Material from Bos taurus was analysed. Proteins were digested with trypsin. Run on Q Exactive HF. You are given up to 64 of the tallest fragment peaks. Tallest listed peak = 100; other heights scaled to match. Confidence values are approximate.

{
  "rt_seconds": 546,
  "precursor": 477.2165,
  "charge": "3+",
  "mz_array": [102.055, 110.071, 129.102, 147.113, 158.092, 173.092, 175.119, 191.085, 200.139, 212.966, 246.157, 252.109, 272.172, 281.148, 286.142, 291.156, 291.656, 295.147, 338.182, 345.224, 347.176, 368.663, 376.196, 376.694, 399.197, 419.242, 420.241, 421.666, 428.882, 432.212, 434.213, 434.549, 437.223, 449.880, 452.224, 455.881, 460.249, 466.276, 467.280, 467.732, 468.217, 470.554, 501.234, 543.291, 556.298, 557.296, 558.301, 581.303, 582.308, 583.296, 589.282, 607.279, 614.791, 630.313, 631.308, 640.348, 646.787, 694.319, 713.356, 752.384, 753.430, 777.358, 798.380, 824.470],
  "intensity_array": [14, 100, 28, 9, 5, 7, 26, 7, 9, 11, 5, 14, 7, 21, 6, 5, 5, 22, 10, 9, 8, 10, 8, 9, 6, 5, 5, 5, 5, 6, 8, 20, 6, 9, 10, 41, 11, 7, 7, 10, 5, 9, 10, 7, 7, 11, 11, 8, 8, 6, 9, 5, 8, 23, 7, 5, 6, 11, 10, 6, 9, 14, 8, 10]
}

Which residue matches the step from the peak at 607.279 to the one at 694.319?
The gap comes to 87.040. The residue that fits is serine (S), residue mass 87.032.

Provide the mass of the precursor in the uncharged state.
1428.628 Da. Working: subtract the proton mass 1.00728 from the m/z, then multiply by 3.

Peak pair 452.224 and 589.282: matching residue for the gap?
The residue matching the gap of 137.058 is histidine (H), residue mass 137.059.

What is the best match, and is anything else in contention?
HNISHM[Oxidation]SM[Oxidation]DVAR
Chance of being right: 0.99
Other possibilities: n/a

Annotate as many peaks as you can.
110.07 H immonium; 455.88 precursor-CH4SO^3+; 175.12 y1; 295.15 b5^2+; 252.11 b2; 777.36 y7-CH4SO; 694.32 y6; 460.25 y4; 452.22 b4; 338.18 internal-ISH; 368.66 b6^2+; 345.22 y3; 589.28 b5; 434.21 b4-H2O; 614.79 y11-CH4SO^2+; 543.29 y5-CH4SO; 286.14 b5-H2O^2+; 646.79 y11^2+; 246.16 y2; 607.28 y5; 158.09 y1-NH3

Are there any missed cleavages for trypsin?
It has none.

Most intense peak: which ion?
The peak at m/z 110.071 is H immonium: the immonium ion of histidine.

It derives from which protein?
WD repeat and FYVE domain-containing protein 1 (WDFY1, Q2KIY3), residues 367 to 378.